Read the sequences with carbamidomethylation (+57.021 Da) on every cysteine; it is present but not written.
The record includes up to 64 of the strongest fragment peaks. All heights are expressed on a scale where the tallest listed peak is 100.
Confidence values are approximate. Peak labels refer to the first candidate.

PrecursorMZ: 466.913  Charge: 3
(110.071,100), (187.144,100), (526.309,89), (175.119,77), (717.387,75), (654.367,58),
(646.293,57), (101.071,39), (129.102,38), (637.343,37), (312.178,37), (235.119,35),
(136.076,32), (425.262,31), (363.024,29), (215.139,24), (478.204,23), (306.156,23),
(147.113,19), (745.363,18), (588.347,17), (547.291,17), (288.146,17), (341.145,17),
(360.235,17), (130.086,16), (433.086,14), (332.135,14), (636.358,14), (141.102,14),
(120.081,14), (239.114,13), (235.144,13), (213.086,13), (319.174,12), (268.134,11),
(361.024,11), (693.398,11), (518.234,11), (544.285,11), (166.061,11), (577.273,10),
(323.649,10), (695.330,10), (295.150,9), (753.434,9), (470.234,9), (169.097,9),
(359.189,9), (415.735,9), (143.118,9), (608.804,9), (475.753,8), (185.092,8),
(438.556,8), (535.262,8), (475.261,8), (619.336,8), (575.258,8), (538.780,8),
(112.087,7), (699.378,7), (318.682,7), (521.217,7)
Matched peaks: 175.119 y1, 312.178 y2, 425.262 y3, 526.309 y4, 654.367 y5, 753.434 y6, 547.291 y9++, 169.097 b2, 306.156 b3, 518.234 b5, 646.293 b6, 323.649 b6++, 745.363 b7, 544.285 b10++, 295.150 y2-NH3, 636.358 y5-H2O, 637.343 y5-NH3, 318.682 y5-H2O++, 319.174 y5-NH3++, 538.780 y9-NH3++, 288.146 b3-H2O, 141.102 a2, 185.092 int PD-CO, 187.144 int TL-CO, 213.086 int PD, 215.139 int TL, 235.119 int PH, 341.145 int PDQ, 478.204 int HPDQ, 575.258 int PHPDQ, 101.071 immonium Q, 110.071 immonium H, 112.087 immonium R-NH3
Match: APHPDQVQTLHR 99%
Mods: none; Molecular formula: C60H95N21O18; Protein: Leucine-rich repeat-containing protein 37B (LRRC37B, Q96QE4); Position in protein: 472-483; Taxon: Homo sapiens

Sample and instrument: The specimen is from Homo sapiens. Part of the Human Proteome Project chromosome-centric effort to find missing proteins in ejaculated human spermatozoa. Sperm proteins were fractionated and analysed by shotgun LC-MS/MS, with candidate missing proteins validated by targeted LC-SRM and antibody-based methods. The sample: material: ejaculated spermatozoa. Protease for the digest: trypsin. Fragmentation = HCD.